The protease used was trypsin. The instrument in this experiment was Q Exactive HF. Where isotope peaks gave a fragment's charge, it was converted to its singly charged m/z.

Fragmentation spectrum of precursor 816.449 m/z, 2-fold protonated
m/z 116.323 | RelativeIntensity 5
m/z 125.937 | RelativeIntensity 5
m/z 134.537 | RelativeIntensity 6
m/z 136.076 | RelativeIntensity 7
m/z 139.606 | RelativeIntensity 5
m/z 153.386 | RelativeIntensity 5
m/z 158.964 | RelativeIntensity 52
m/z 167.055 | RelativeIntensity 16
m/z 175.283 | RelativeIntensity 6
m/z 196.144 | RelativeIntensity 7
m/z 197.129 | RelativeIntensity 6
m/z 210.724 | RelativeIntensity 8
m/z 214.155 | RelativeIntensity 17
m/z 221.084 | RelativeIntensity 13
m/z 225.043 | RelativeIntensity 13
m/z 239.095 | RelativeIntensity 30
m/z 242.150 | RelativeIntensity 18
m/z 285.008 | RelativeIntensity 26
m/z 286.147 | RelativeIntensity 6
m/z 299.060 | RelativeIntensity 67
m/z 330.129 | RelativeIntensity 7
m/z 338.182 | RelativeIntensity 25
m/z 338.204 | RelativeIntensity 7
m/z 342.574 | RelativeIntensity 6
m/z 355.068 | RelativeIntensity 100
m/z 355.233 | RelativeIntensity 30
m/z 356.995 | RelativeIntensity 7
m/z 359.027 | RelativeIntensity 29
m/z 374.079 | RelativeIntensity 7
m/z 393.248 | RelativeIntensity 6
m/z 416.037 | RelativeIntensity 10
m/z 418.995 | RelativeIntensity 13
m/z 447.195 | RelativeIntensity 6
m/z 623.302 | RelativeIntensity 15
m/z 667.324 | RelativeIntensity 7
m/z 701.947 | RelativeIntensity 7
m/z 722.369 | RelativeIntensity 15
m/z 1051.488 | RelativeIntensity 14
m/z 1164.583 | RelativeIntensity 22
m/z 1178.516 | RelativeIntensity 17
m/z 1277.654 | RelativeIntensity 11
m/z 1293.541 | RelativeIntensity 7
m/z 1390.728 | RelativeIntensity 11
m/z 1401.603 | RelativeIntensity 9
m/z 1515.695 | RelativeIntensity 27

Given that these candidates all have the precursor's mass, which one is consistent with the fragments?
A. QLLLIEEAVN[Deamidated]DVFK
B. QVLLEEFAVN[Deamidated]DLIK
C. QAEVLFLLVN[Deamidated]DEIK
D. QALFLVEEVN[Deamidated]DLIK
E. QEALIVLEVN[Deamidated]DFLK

Answer: A

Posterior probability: 95%
Fragment ions:
| m/z | ion |
|---|---|
| 214.155 | a2 |
| 242.150 | b2 |
| 330.129 | int. EEA |
| 338.204 | b3-NH3 |
| 355.233 | b3 |
| 393.248 | y3 |
| 623.302 | y5 |
| 722.369 | y6 |
| 1051.488 | y9 |
| 1164.583 | y10 |
| 1277.654 | y11 |
| 1390.728 | y12 |